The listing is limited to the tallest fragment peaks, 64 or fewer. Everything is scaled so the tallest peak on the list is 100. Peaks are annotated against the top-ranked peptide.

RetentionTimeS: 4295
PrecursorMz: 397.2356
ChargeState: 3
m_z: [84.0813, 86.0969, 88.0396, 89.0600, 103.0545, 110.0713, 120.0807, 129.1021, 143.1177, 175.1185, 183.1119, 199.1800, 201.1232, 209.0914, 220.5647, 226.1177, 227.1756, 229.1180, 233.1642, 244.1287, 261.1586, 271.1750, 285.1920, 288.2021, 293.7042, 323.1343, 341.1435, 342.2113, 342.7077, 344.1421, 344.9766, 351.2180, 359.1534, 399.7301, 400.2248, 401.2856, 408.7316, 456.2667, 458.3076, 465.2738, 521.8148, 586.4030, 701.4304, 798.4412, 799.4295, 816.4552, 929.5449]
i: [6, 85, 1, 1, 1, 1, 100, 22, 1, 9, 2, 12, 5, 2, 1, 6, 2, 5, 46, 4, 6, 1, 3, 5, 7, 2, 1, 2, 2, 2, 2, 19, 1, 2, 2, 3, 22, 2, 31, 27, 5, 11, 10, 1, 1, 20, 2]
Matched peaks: 86.0969 = immonium L/I, 120.0807 = immonium F, 175.1185 = y1, 201.1232 = int(EV-CO), 229.1180 = int(EV), 233.1642 = a2, 261.1586 = b2, 271.1750 = y2-NH3, 288.2021 = y2, 342.2113 = y6-H2O++, 342.7077 = y6-NH3++, 351.2180 = y6++, 456.2667 = y8-H2O++, 465.2738 = y8++, 521.8148 = y9++, 701.4304 = y6, 929.5449 = y8
Best hit: FLEVAQITLR
Posterior probability: 95%
Lower-ranked matches: none in contention
PTMs: none | Formula: C55H92N14O15 | Precursor mass error: -1.4 ppm | Share of listed intensity explained: 66% | Order taken from the database: E3-V4, A5-T8

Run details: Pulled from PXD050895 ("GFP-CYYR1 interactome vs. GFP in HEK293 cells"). This one is from Homo sapiens. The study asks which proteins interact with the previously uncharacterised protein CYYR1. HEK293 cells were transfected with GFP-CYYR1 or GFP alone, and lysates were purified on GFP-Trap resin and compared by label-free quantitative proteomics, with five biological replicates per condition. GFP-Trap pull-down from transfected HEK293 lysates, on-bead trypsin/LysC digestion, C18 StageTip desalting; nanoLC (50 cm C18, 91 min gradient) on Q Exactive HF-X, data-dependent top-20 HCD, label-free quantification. Sample details: strain: HEK293; material: cell lysate; extract: GFP-Trap affinity pull-down. The digesting enzyme was trypsin. Tandem mass spectra were obtained on Q Exactive HF-X by means of HCD fragmentation.